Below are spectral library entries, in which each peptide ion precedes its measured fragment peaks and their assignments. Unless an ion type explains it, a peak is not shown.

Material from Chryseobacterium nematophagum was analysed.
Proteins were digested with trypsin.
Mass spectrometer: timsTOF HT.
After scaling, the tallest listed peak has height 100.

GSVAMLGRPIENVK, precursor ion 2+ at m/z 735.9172
446.205 (int. 1) b5; 454.229 (int. 1) int(PIEN); 489.273 (int. 1) y4; 541.275 (int. 1) b6-H2O; 578.820 (int. 2) y10++;
598.306 (int. 1) b7-H2O; 613.319 (int. 2) b12++; 654.345 (int. 1) b13-NH3++; 662.860 (int. 1) b13++; 663.883 (int. 3) y12++;
699.402 (int. 2) y6; 727.397 (int. 1) p-NH3++; 772.424 (int. 2) b8; 855.508 (int. 2) y7; 912.522 (int. 9) y8;
982.548 (int. 4) b10; 1025.630 (int. 2) y9; 1111.596 (int. 2) b11; 1156.645 (int. 4) y10; 1225.648 (int. 2) b12;
1227.691 (int. 6) y11; 1470.811 (int. 100) p
P(correct): 0.99

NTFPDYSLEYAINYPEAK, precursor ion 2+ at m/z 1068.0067
345.157 (int. 20) b3-H2O; 363.168 (int. 15) b3; 444.247 (int. 26) y4; 575.248 (int. 7) b5; 607.303 (int. 4) y5;
721.351 (int. 21) y6; 738.309 (int. 18) b6; 834.430 (int. 7) y7; 905.465 (int. 8) y8; 1197.575 (int. 13) y10;
1310.665 (int. 8) y11; 1396.648 (int. 5) b12-H2O; 1414.648 (int. 5) b12; 1755.829 (int. 6) y15-NH3; 1772.834 (int. 100) y15;
1919.910 (int. 70) y16
P(correct): 0.99

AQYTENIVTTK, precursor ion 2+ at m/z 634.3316
345.142 (int. 3) int(TEN); 349.207 (int. 13) y3; 363.166 (int. 4) b3; 448.276 (int. 12) y4; 458.227 (int. 4) int(TENI);
464.215 (int. 3) b4; 508.204 (int. 4) int(YTEN); 561.363 (int. 7) y5; 589.805 (int. 8) y10-H2O++; 625.329 (int. 3) p-H2O++;
675.405 (int. 17) y6; 707.306 (int. 3) b6; 786.440 (int. 3) y7-H2O; 804.446 (int. 32) y7; 820.385 (int. 3) b7;
887.483 (int. 5) y8-H2O; 905.495 (int. 61) y8; 1050.547 (int. 8) y9-H2O; 1068.558 (int. 100) y9; 1179.589 (int. 8) y10-NH3;
1267.657 (int. 6) p
P(correct): 0.99

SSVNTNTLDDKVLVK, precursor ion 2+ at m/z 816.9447
359.260 (int. 4) y3; 388.182 (int. 5) b4; 471.223 (int. 4) b5-H2O; 489.231 (int. 9) b5; 586.424 (int. 3) y5;
623.362 (int. 6) y11++; 671.877 (int. 3) y12-NH3++; 680.378 (int. 7) y12++; 729.908 (int. 4) y13++; 807.943 (int. 4) p-H2O++;
929.565 (int. 3) y8; 1030.616 (int. 5) y9; 1144.662 (int. 9) y10; 1245.705 (int. 4) y11; 1359.742 (int. 3) y12;
1370.674 (int. 3) b13-NH3; 1545.868 (int. 3) y14; 1632.885 (int. 100) p
P(correct): 0.99